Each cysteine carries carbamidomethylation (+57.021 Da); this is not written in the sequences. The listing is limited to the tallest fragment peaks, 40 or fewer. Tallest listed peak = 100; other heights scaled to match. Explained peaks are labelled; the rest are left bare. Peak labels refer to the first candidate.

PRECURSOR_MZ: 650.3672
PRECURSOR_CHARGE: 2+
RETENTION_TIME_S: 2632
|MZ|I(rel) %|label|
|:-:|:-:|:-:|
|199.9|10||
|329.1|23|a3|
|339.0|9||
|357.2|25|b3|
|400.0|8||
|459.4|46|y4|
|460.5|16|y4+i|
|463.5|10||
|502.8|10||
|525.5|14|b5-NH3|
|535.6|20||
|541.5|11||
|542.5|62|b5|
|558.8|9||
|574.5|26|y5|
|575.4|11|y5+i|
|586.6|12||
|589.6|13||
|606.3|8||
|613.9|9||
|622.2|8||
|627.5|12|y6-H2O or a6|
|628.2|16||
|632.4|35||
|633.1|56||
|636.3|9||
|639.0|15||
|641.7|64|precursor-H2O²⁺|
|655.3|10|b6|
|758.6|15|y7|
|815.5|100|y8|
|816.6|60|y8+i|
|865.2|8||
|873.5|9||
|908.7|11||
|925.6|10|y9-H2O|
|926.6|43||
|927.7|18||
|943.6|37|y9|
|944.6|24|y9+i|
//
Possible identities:
  [Formyl]-TNIQGIADALKK (90%)
Elemental formula: C56H98N16O19
Calculated monoisotopic mass: 1298.7194 Da
Explained intensity: 61%
Bond coverage: 6 of 11
Neutral mass: 1298.720 Da

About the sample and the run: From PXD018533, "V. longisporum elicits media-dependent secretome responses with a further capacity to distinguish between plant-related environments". The analysed material came from Verticillium longisporum. Sample details: strain: Vl43; material: culture supernatant (exoproteome); medium: simulated xylem medium; time: 4 days in test medium after 4 days pre-culture. Digest: trypsin. Fragmentation was carried out by CID, with LTQ Orbitrap Velos as the instrument. Fragment masses are of low resolution, good to about 0.5 m/z.